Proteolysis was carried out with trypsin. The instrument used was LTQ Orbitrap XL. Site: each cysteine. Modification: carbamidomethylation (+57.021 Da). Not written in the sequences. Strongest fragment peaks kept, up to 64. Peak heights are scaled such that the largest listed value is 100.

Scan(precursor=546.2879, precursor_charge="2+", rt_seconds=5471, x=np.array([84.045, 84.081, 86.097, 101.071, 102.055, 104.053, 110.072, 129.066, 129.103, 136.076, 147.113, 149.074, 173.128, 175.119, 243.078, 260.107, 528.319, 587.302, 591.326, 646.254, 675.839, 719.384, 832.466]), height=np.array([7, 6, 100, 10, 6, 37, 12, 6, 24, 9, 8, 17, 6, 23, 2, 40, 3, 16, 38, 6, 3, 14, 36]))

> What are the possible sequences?
MQIQPGVYR (confident, 98%)

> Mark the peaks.
84.045: imm. Q-NH3; 86.097: imm. L/I; 101.071: imm. Q; 104.053: imm. M; 136.076: imm. Y; 175.119: y1+; 243.078: b2-NH3+; 260.107: b2+; 591.326: y5+; 719.384: y6+; 832.466: y7+

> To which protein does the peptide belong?
DUF1653 domain-containing protein (PP_2138, Q88L00), residues 1 to 9.

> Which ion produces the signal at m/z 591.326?
The annotation at m/z 591.326 is y5+, which stands for the last 5 residues (PGVYR), charge 1+.

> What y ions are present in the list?
y1, y5, y6 and y7.

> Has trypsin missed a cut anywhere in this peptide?
Count: 0.